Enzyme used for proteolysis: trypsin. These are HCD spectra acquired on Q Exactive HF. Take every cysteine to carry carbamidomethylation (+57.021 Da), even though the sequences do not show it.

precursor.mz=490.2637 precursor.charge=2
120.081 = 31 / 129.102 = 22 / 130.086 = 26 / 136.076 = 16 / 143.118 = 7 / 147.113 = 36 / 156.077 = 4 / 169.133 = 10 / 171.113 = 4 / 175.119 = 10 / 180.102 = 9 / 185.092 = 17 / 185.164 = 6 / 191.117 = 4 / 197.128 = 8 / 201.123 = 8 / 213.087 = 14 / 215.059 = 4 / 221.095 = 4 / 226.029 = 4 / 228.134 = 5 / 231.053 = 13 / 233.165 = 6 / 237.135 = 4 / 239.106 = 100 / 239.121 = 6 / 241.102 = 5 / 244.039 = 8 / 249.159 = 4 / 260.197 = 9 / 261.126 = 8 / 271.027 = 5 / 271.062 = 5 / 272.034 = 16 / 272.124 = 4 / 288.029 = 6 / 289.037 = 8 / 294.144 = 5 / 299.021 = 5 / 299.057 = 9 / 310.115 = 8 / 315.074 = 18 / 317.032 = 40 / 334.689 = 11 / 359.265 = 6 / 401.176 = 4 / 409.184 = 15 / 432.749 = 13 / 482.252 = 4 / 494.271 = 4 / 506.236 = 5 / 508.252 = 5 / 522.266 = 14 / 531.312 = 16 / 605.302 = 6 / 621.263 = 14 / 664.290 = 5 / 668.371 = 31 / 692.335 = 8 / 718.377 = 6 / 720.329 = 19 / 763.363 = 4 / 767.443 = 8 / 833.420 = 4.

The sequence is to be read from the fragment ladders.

The precursor has m/z 490.2637 and charge 2+, which gives a neutral mass of 978.513 Da.

The y-ion series, read from the C-terminus, with a start of 19.018 (water plus a proton):
y1 147.113: +128.095 = K
y2 260.197: +113.084 = L/I
y3 359.265: +99.068 = V
y5 531.312: +172.047 = maybe D + G; order not shown
y6 668.371: +137.059 = H
y7 767.443: +99.072 = V
Whole peptide (MH+) minus the last y ion: 212.08 = maybe D + P; order not shown

b series, N-terminal residue first, counted from a proton (1.007):
b2 213.087: +212.080 = maybe D + P; order not shown
b ion 506.236: +293.149 = maybe H + R; order not shown
b ion 621.263: +115.027 = D
b ion 720.329: +99.066 = V
b ion 833.420: +113.091 = L/I
(MH+ - H2O) less the final b ion: 128.09 = K

Between the cleavages of b 506.236 and y 531.312, by the precursor mass: 57.02 = G

Partial sequence: <212.080>VHGDVLK. Leu and Ile weigh the same, so both are written L.

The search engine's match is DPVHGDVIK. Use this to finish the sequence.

212.080: DP, 212.080 by calculation
Its calculated mass is 978.513 Da, and the precursor gives 978.513.

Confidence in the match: confident
Assignments:
y1	147.113
y6	668.371
y1-NH3	130.086
y1-H2O	129.102
b7	720.329
a2	185.092
y5	531.312
internal VHGD	409.184
b2	213.087
b6	621.263
y8 2+	432.749
y6 2+	334.689
y2	260.197
y7	767.443
a7	692.335
internal HGD	310.115
internal PVHGDV	605.302
y3	359.265
b3-H2O	294.144
b5	506.236
internal GDV	272.124
b8	833.420